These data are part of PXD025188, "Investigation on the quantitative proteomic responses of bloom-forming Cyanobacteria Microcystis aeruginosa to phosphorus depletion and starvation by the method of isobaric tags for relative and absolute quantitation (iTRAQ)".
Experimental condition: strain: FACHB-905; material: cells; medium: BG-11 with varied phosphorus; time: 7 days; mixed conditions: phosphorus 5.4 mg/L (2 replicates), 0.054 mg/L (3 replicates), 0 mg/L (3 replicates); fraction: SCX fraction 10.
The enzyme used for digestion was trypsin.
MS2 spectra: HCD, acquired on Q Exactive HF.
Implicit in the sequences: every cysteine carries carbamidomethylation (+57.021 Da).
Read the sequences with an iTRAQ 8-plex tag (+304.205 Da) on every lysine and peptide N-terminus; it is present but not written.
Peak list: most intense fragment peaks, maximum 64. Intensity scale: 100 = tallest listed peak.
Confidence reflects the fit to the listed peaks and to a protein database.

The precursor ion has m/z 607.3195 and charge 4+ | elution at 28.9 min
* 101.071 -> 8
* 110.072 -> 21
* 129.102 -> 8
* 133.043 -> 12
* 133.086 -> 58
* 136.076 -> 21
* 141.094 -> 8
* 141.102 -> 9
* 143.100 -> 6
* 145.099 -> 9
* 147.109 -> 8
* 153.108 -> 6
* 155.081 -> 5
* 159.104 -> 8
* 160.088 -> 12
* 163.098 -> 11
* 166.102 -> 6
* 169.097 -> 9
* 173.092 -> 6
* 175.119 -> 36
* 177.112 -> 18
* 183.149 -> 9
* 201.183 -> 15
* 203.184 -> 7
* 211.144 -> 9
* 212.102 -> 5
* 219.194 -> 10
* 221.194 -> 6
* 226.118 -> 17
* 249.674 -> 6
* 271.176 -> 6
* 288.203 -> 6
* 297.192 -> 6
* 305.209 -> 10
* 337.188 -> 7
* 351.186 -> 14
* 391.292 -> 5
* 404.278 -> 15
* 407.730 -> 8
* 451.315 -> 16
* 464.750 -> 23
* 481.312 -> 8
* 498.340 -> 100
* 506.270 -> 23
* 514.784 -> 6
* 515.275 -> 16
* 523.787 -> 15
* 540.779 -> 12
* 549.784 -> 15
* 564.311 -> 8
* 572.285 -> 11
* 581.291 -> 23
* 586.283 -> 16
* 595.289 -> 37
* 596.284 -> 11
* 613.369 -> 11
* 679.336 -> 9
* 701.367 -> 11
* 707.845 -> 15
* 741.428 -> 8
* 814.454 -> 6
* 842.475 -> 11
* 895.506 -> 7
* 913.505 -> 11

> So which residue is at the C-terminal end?
R, that is, arginine.

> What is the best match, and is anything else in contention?
VCHLNTCPAGVATQDPLLR
Assignment confidence: near certain, 99%
Next best: none found

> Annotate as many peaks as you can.
175.12 [y1], 288.20 [y2], 498.34 [y4], 249.67 [y4^2+], 613.37 [y5], 741.43 [y6], 842.48 [y7], 913.51 [y8], 404.28 [b1], 564.31 [b2], 701.37 [b3], 351.19 [b3^2+], 814.45 [b4], 407.73 [b4^2+], 464.75 [b5^2+], 515.28 [b6^2+], 595.29 [b7^2+], 679.34 [b9^2+], 707.85 [b10^2+], 271.18 [y2-17], 481.31 [y4-17], 895.51 [y8-18], 506.27 [b6-18^2+], 586.28 [b7-18^2+], 141.10 [int PA-28], 155.08 [int AT-18], 169.10 [int PA], 173.09 [int AT], 183.15 [int PL-28], 211.14 [int PL], 226.12 [int PAG], 101.07 [immonium Q], 110.07 [immonium H], 133.04 [immonium C(cam)]

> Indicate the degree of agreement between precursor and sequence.
Theoretical m/z 607.3201; mass error -1.0 ppm.

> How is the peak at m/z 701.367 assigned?
That peak, m/z 701.367, is b3: the first 3 residues (VCH), charge 1+.